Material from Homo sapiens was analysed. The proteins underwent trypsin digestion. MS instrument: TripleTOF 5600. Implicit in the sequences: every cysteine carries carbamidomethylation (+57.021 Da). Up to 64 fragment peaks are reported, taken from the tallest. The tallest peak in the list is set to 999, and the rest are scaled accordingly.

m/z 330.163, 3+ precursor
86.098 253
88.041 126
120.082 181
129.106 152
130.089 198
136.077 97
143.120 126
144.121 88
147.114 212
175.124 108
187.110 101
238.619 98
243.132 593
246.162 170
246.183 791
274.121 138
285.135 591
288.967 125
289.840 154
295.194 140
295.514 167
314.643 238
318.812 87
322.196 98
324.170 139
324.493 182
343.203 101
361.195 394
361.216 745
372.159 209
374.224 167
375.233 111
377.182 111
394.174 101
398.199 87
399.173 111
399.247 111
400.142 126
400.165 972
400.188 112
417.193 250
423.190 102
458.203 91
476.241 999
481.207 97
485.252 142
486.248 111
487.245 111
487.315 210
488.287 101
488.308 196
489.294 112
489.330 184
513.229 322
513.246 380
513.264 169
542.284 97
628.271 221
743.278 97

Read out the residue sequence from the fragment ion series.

Precursor m/z 330.163, charge 3+, neutral mass 987.467 Da.

y-ion ladder, read starting at the C-terminus, from H2O plus a proton (19.018):
y1 147.114: +128.096 = K
y2 246.183: +99.069 = V
y3 361.216: +115.033 = D
y4 476.241: +115.025 = D
From the last y ion to the intact peptide (MH+): 512.23 = an unassigned stretch

b series | from N-terminus | start H+ (1.007):
b2 285.135: +284.128 = a gap that may be F + H (this step gives no order)
b3 400.165: +115.030 = D
b4 513.246: +113.081 = L/I
b5 628.271: +115.025 = D
Going from the last b ion to the whole peptide (MH+ minus water): 342.19 = a gap that may be R + W (this step gives no order)

Partial sequence: <gap 284.128>DLDDVK. L is written for L/I.

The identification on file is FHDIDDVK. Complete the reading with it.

284.128 = FH (calculated 284.127)
Calculated mass 987.466 Da; observed 987.467 Da.

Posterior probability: 0.99
Fragment annotation: 147.114 is y1 | 246.183 is y2 | 361.216 is y3 | 476.241 is y4 | 238.619 is y4(2+) | 285.135 is b2 | 400.165 is b3 | 513.246 is b4 | 628.271 is b5 | 314.643 is b5(2+) | 372.159 is b6(2+) | 130.089 is y1-17 | 343.203 is y3-18 | 485.252 is a4 | 324.493 is prec-17(3+) | 481.207 is internal HDID | 86.098 is L/I immonium | 88.041 is D immonium | 120.082 is F immonium